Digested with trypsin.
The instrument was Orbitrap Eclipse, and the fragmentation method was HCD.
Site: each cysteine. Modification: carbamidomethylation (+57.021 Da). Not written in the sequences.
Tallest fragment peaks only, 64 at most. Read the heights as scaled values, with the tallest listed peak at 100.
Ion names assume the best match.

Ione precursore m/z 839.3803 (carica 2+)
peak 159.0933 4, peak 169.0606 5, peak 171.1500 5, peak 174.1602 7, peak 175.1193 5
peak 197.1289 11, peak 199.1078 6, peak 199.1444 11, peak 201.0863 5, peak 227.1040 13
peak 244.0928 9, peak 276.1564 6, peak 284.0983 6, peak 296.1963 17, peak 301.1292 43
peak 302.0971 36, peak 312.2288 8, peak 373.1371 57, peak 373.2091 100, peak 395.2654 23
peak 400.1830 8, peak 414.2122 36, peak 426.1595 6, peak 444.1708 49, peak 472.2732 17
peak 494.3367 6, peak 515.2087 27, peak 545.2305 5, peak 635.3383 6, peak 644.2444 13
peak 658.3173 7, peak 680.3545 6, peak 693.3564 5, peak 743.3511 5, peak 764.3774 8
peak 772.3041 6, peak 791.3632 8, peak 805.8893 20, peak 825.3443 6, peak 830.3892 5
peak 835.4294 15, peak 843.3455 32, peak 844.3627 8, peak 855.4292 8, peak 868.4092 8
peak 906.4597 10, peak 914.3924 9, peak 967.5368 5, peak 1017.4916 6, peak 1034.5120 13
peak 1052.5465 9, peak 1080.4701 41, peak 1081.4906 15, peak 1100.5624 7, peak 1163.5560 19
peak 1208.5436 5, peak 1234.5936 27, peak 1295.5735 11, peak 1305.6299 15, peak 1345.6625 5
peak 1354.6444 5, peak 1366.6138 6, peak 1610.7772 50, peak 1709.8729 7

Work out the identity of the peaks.
| m/z | ion |
|---|---|
| 169.0606 | b2-18 |
| 197.1289 | internal VP |
| 199.1078 | internal PE-28 |
| 201.0863 | internal AE |
| 227.1040 | internal PE |
| 244.0928 | internal GDA |
| 276.1564 | y2 |
| 302.0971 | b3 |
| 373.1371 | b4 |
| 373.2091 | y3 |
| 400.1830 | internal AAEQ |
| 426.1595 | b5-18 |
| 444.1708 | b5 |
| 472.2732 | y4 |
| 515.2087 | b6 |
| 635.3383 | y5 |
| 644.2444 | b7 |
| 764.3774 | y6 |
| 772.3041 | b8 |
| 825.3443 | b9-18 |
| 830.3892 | prec-18^2 |
| 835.4294 | y7 |
| 843.3455 | b9 |
| 906.4597 | y8 |
| 914.3924 | b10 |
| 1017.4916 | y9-17 |
| 1034.5120 | y9 |
| 1163.5560 | y10 |
| 1234.5936 | y11 |
| 1305.6299 | y12 |

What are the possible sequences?
(+42.01)-SGDAAAEQAAEYVPEK (prob. 99%)